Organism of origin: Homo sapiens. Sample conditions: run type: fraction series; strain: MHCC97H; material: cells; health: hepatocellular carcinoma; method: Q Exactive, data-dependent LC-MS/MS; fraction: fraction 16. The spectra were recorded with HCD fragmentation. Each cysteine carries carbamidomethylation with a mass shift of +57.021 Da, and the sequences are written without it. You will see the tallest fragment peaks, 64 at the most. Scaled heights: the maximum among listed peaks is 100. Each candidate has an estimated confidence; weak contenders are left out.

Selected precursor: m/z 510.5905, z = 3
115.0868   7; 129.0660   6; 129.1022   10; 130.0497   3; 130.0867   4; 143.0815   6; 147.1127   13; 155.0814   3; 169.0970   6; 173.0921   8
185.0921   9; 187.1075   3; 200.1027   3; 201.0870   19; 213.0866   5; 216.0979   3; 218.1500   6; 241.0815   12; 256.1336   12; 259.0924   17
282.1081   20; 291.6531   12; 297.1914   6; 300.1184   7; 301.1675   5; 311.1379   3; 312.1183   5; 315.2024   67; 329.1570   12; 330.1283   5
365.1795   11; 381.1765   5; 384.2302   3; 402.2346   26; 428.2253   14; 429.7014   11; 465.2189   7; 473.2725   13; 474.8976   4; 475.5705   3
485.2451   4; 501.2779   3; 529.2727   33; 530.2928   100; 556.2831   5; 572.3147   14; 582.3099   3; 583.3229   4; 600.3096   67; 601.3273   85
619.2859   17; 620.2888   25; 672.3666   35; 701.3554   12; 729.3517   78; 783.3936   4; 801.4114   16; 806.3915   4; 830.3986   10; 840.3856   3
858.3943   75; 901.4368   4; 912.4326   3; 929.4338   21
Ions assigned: 115.0868 = internal-AA-CO, 129.0660 = internal-AG, 129.1022 = y1-H2O, 130.0867 = y1-NH3, 143.0815 = internal-AA, 147.1127 = y1, 155.0814 = internal-TA-H2O, 169.0970 = internal-PA, 173.0921 = internal-TA, 185.0921 = internal-SP, 200.1027 = internal-AAG, 201.0870 = internal-AE, 216.0979 = internal-GAS, 218.1500 = y2, 241.0815 = internal-EE-H2O, 256.1336 = b5-H2O²⁺, 259.0924 = internal-EE, 291.6531 = b6-H2O²⁺, 297.1914 = y3-H2O, 301.1675 = y7²⁺, 312.1183 = internal-AEE-H2O, 315.2024 = y3, 329.1570 = b3, 330.1283 = internal-AEE, 365.1795 = b7²⁺, 402.2346 = y4, 428.2253 = b4, 429.7014 = b8²⁺, 465.2189 = b9²⁺, 473.2725 = y5, 501.2779 = a5, 529.2727 = b5, 530.2928 = y6, 572.3147 = a6, 583.3229 = y7-H2O, 600.3096 = b6, 601.3273 = y7, 672.3666 = y8, 701.3554 = a7, 729.3517 = b7, 783.3936 = y9-H2O, 801.4114 = y9, 830.3986 = a8, 840.3856 = b8-H2O, 858.3943 = b8, 901.4368 = a9, 929.4338 = b9
ID: RGDVTAEEAAGASPAK
Posterior probability: 0.99
Modified residues: none; Monoisotopic mass: 1528.7481 Da; Precursor mass error: +1.0 ppm; Bond coverage: 13 of 15; Source protein: MARCKS-related protein (MARCKSL1, P49006); Position in protein: 10-25; Taxon: Homo sapiens